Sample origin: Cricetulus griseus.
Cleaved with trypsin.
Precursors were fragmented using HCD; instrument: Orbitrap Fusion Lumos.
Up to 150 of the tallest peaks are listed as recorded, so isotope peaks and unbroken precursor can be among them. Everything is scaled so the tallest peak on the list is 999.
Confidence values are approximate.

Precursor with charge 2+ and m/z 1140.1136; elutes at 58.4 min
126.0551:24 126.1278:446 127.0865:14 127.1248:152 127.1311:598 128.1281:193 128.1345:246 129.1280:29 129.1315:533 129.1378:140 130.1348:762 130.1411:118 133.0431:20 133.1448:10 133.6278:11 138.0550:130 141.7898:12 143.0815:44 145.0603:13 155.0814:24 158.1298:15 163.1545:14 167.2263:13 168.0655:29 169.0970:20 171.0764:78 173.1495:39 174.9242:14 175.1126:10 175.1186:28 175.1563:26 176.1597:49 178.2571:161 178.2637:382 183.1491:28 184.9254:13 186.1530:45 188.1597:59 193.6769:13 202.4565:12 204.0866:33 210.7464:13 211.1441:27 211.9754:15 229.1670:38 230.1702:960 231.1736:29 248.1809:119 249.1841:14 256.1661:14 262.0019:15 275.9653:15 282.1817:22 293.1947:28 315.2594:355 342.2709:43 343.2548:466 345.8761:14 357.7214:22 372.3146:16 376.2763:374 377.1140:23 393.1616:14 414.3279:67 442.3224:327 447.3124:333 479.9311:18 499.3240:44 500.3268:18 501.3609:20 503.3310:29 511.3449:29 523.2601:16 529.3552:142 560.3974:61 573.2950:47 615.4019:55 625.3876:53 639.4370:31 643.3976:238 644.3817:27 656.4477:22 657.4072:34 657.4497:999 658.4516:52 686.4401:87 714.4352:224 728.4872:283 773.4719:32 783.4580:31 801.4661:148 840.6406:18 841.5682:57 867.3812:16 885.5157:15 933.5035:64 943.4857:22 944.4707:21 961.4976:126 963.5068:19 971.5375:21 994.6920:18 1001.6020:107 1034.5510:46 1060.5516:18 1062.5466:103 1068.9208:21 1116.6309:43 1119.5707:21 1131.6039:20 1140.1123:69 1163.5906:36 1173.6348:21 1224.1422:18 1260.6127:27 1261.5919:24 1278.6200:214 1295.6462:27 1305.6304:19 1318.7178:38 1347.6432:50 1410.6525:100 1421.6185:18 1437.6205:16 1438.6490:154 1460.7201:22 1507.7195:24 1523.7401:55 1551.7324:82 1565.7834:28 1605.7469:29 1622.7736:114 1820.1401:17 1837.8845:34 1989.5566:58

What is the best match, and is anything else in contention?
(tmt)-IVSNASC(cam)TTDC(cam)LAPLAK(tmt)
Match confidence: 99%
Competing matches: none

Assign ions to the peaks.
[(126.1278, "tag reporter"), (127.1248, "tag reporter"), (127.1311, "tag reporter"), (128.1281, "tag reporter"), (128.1345, "tag reporter"), (129.1280, "tag reporter"), (129.1315, "tag reporter"), (129.1378, "tag reporter"), (130.1348, "tag reporter"), (130.1411, "tag reporter"), (133.0431, "immonium C(cam)"), (169.0970, "int AP"), (183.1491, "int PL-CO"), (211.1441, "int PL"), (230.1702, "cleaved tag"), (231.1736, "cleaved tag iso1"), (282.1817, "int LAP"), (315.2594, "a1"), (343.2548, "b1"), (376.2763, "y1"), (377.1140, "int TDC(cam)"), (414.3279, "a2"), (442.3224, "b2"), (447.3124, "y2"), (501.3609, "a3"), (511.3449, "b3-H2O"), (529.3552, "b3"), (560.3974, "y3"), (615.4019, "a4"), (625.3876, "b4-H2O"), (639.4370, "y4-H2O"), (643.3976, "b4"), (657.4497, "y4"), (658.4516, "y4 iso1"), (686.4401, "a5"), (714.4352, "b5"), (728.4872, "y5"), (773.4719, "a6"), (783.4580, "b6-H2O"), (801.4661, "b6"), (841.5682, "y6"), (933.5035, "a7"), (943.4857, "b7-H2O"), (944.4707, "b7-NH3"), (961.4976, "b7"), (1001.6020, "y7"), (1034.5510, "a8"), (1062.5466, "b8"), (1116.6309, "y8"), (1131.6039, "p-NH3^2+"), (1140.1123, "p^2+"), (1163.5906, "b9"), (1260.6127, "b10-H2O"), (1261.5919, "b10-NH3"), (1278.6200, "b10"), (1318.7178, "y10"), (1410.6525, "a11"), (1421.6185, "b11-NH3"), (1438.6490, "b11"), (1523.7401, "a12"), (1551.7324, "b12"), (1565.7834, "y12"), (1605.7469, "b13-NH3"), (1622.7736, "b13"), (1837.8845, "y15")]

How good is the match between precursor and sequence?
theoretical_mz=1140.1106; error=+2.6 ppm.

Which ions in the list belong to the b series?
b1, b2, b3, b4, b5, b6, b7, b8, b9, b10, b11, b12 and b13.

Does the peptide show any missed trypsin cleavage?
Missed cleavages: none.